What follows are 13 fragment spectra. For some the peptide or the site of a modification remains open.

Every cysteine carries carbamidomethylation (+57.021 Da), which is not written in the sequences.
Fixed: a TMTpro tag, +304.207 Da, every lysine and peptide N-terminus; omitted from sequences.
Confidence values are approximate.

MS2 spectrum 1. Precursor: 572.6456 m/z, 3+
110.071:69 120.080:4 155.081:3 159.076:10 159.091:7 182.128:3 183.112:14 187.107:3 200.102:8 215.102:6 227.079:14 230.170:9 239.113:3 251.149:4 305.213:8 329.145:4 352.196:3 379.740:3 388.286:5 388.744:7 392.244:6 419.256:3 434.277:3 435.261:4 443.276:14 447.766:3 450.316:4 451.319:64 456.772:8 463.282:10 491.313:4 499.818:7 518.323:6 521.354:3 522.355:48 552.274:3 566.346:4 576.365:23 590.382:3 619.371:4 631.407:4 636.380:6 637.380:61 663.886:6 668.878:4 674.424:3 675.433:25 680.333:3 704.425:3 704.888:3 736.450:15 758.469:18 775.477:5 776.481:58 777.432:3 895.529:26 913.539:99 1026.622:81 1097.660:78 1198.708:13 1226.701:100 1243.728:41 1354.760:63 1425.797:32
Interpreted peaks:
m/z 159.091: Imm-W
m/z 305.213: intact tag
m/z 392.244: b_1
m/z 451.319: y_1
m/z 491.313: b_2
m/z 566.346: y_2
m/z 590.382: b_3
m/z 704.425: b_4
Proposed sequence: SVVNMEWDK (prob. 45%)
Observed mass: 1714.915 Da

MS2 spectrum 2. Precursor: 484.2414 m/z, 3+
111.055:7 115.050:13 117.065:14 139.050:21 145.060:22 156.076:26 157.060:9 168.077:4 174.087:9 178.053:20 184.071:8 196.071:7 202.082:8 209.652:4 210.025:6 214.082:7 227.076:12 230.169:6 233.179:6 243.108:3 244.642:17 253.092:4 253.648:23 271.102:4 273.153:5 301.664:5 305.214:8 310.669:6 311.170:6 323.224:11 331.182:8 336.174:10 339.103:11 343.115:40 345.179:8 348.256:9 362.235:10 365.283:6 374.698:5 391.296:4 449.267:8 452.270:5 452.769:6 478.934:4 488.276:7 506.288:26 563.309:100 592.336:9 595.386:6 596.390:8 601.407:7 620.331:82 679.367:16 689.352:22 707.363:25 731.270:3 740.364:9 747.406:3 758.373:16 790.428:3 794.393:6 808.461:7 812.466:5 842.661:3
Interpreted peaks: none
Proposed sequence: unknown
Observed mass: 1449.702 Da

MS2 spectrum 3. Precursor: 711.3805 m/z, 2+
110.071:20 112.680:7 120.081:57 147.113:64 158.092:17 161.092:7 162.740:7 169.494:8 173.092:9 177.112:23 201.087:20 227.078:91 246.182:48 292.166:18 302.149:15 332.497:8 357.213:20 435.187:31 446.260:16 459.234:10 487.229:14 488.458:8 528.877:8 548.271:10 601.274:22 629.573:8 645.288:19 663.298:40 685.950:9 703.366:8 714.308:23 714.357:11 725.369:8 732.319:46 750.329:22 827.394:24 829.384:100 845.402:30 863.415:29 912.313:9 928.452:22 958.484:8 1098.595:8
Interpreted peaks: none
Proposed sequence: no reliable match
Observed mass: 1420.746 Da

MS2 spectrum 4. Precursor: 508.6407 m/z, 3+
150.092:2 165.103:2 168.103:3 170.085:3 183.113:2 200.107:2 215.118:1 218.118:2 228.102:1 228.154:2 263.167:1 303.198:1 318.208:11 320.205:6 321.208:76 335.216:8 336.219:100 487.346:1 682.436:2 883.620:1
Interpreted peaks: none
Proposed sequence: no reliable match
Observed mass: 1522.900 Da

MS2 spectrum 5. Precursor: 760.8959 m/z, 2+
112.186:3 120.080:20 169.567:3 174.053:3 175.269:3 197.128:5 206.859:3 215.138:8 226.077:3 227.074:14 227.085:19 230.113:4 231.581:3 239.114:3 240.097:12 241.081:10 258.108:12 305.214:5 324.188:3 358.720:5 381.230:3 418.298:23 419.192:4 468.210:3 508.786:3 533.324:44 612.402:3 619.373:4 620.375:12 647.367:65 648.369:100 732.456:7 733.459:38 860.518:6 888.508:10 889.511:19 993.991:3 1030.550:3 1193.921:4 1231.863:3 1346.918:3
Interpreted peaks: none
Proposed sequence: not identified
Observed mass: 1519.777 Da

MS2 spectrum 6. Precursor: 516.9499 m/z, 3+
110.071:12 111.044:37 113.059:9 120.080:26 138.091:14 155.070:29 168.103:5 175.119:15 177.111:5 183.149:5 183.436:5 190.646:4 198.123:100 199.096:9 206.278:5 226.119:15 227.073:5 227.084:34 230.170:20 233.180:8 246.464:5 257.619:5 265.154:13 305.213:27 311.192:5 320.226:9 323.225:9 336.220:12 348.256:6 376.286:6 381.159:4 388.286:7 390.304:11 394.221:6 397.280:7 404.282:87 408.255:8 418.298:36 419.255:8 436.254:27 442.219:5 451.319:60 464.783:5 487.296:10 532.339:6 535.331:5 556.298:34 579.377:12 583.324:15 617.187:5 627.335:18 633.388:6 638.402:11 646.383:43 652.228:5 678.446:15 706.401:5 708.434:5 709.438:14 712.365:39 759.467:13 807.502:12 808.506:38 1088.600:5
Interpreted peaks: none
Proposed sequence: no peptide assigned
Observed mass: 1547.828 Da

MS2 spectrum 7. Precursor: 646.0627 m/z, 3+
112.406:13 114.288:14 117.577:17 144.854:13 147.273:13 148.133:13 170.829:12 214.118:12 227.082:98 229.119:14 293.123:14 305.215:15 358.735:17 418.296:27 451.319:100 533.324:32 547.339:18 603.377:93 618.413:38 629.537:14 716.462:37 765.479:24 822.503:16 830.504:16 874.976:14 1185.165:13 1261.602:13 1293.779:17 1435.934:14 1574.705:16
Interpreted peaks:
m/z 305.215: intact tag
m/z 418.296: b_1
m/z 451.319: y_1
m/z 603.377: b_3
m/z 716.462: b_4
m/z 765.479: y_4
m/z 830.504: b_5
Proposed sequence: LGQLNIDISNIK (prob. 95%)
Mods: only the fixed ones
From protein: Glycerol kinase (Gk, Q63060)
Observed mass: 1935.166 Da

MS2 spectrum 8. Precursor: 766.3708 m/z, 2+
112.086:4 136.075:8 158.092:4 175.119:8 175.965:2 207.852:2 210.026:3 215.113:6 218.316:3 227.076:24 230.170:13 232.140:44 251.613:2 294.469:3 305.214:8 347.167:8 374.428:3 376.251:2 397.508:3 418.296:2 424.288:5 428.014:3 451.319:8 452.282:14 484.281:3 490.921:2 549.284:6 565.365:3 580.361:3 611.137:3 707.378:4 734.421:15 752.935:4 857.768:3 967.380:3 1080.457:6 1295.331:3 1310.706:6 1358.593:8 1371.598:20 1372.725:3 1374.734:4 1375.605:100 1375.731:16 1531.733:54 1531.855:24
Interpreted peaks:
m/z 112.086: Imm-R-NH3
m/z 158.092: y_1-NH3
m/z 175.119: y_1
m/z 215.113: y_2-NH3
m/z 232.140: y_2
m/z 305.214: intact tag
m/z 347.167: y_3
m/z 424.288: a_1
m/z 452.282: b_1
m/z 565.365: b_2
m/z 967.380: y_8
m/z 1080.457: y_9
m/z 1531.733: precursor
Proposed sequence: FLTCTEEDGR (prob. 80%)
Observed mass: 1530.727 Da

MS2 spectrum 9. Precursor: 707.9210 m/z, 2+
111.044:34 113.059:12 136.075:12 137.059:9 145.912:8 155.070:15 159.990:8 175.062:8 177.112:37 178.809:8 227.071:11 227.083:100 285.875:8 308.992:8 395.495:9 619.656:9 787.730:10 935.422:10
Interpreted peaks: none
Proposed sequence: no reliable match
Observed mass: 1413.827 Da

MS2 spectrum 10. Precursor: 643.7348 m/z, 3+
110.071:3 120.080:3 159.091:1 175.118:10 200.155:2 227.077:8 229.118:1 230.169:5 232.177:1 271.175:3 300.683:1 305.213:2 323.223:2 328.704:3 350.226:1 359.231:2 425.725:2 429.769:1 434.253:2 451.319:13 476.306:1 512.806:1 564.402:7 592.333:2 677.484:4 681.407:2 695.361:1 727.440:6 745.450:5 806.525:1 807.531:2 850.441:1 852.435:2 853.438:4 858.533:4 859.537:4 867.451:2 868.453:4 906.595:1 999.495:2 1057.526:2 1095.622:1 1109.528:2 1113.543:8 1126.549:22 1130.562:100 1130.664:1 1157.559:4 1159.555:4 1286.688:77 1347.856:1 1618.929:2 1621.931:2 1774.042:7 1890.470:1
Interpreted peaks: none
Proposed sequence: none found
Observed mass: 1928.183 Da

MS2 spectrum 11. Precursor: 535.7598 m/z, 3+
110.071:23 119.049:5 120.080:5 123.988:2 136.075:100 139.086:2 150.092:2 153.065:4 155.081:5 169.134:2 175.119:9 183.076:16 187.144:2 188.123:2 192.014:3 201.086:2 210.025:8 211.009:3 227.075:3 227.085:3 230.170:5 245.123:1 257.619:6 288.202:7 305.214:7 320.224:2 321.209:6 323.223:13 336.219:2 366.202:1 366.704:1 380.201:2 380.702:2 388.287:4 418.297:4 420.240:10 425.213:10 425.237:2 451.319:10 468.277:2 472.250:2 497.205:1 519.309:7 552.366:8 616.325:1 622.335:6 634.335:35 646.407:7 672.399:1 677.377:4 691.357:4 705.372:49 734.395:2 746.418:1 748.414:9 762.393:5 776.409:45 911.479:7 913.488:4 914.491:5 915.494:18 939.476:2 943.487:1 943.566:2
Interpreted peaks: none
Proposed sequence: no peptide assigned
Observed mass: 1604.258 Da

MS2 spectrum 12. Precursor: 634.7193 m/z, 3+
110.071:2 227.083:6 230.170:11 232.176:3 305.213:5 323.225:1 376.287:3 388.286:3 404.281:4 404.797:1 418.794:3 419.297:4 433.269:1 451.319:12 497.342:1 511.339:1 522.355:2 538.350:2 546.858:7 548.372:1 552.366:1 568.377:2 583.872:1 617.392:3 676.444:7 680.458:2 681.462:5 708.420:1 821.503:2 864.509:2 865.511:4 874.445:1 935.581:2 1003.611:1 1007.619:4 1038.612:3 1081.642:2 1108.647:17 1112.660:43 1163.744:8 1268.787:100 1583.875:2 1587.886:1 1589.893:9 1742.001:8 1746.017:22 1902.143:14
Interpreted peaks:
m/z 305.213: intact tag
m/z 451.319: y_1
m/z 522.355: y_2
m/z 708.420: y_4
m/z 821.503: y_5
m/z 935.581: b_3-H2O
m/z 1081.642: b_4
m/z 1902.143: precursor
Proposed sequence: SKEQIGEAK (prob. 70%)
Observed mass: 1901.136 Da

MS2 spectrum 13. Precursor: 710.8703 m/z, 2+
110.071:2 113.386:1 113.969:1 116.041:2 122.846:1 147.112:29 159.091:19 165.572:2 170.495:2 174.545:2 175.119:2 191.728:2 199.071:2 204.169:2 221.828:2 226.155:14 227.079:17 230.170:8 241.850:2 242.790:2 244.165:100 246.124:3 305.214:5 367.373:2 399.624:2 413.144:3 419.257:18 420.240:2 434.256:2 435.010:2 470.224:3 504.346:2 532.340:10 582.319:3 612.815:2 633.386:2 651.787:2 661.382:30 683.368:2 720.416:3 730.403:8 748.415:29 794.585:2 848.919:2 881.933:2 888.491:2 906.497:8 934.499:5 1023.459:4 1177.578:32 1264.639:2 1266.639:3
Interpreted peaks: none
Proposed sequence: unidentified
Observed mass: 1419.726 Da

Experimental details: Source species: Rattus norvegicus. Photo-proximity labeling with antibody-conjugated flavin photocatalysts was used in live primary rat neurons to biotinylate and recover proteins near the GluA1 subunit of AMPA receptors. Enriched proteins were quantified by TMT multiplexed proteomics to find interactors, leading to a calcium sensor involved in homeostatic plasticity. Antibody-directed photo-proximity biotinylation in live neurons, streptavidin enrichment, digestion, TMT labelling and fractionation; nanoLC C18 120 min gradient on Orbitrap Exploris 480 with FAIMS (-50/-57/-64 V), positive DDA, HCD. The digest was prepared with trypsin. Acquisition instrument: Orbitrap Exploris 480. These are deconvoluted peaks, so an ion of higher charge, the precursor included, can appear at its 1+ m/z.